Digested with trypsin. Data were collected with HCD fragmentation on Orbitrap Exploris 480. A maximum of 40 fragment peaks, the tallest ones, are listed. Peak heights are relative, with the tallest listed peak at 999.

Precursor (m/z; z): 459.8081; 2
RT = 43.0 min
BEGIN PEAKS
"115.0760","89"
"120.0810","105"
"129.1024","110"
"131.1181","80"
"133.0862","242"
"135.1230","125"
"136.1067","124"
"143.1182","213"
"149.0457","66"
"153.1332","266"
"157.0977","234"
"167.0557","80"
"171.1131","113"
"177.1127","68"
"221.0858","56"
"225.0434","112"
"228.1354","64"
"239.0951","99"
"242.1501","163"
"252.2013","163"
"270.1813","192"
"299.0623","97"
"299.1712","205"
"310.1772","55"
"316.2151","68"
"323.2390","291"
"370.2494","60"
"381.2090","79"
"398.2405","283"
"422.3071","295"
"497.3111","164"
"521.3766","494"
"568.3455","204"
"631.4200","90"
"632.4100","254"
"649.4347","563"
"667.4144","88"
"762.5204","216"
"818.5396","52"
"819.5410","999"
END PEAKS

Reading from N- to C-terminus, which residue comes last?
K, lysine.

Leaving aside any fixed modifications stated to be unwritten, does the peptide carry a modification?
Yes, the following: a heavy SILAC label on K9.

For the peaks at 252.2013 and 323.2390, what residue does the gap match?
The observed gap, 71.0377, agrees with the residue mass of alanine (A), 71.0371.

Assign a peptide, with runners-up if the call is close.
* VGLQVVAVK[+6.0201] - almost certain, 99%

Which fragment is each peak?
129.1024  a2
135.1230  y1-H2O
136.1067  y1-NH3
143.1182  int GL-CO
153.1332  y1
157.0977  b2
171.1131  int GL
228.1354  int QV
242.1501  int LQ
252.2013  y2
270.1813  b3
299.1712  int GLQ
323.2390  y3
398.2405  b4
422.3071  y4
497.3111  b5
521.3766  y5
632.4100  y6-NH3
649.4347  y6
667.4144  b7
762.5204  y7
819.5410  y8